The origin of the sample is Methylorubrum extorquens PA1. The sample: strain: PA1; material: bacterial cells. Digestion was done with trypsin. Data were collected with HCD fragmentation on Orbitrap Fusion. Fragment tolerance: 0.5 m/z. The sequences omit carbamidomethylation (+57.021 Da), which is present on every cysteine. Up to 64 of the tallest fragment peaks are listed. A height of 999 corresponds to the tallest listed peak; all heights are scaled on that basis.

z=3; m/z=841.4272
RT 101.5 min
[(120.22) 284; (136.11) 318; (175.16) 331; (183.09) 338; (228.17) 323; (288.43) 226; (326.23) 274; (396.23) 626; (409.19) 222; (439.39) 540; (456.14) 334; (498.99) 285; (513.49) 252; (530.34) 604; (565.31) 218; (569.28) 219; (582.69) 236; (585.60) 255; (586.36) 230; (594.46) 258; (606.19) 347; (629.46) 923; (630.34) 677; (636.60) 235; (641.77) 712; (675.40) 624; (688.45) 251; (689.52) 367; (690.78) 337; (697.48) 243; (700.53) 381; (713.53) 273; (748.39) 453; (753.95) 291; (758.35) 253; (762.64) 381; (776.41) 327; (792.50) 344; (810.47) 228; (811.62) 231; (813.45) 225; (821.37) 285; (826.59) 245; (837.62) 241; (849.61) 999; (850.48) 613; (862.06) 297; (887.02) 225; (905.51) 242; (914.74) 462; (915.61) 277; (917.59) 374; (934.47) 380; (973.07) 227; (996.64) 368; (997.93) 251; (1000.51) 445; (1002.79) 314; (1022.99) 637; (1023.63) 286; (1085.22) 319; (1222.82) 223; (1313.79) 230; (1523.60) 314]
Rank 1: GNANVINAM[Oxidation]VPLANMFGYVNQLR [good, 95%]
PTMs: oxidation on M9 | Precursor error: +1.1 ppm | Matched intensity: 37% | Backbone bonds with an ion: 14 of 22 | Protein match: Elongation factor G (fusA, A9W4P8) | Position in protein: 637-659 | Order not fixed by the main ion series: G1-V5, N7-M9, N14-M15, N20-Q21
Fragment annotation:
120.22: F immonium
136.11: Y immonium
175.16: y1
288.43: y2
456.14: b5
498.99: y8^2+
530.34: y4
569.28: b6
606.19: b12^2+
629.46: y5
641.77: b13^2+
689.52: b14-18^2+
713.53: y12^2+
792.50: y6
811.62: y14^2+
837.62: b16^2+
849.61: y7
850.48: y7 13C
996.64: y8
1000.51: b10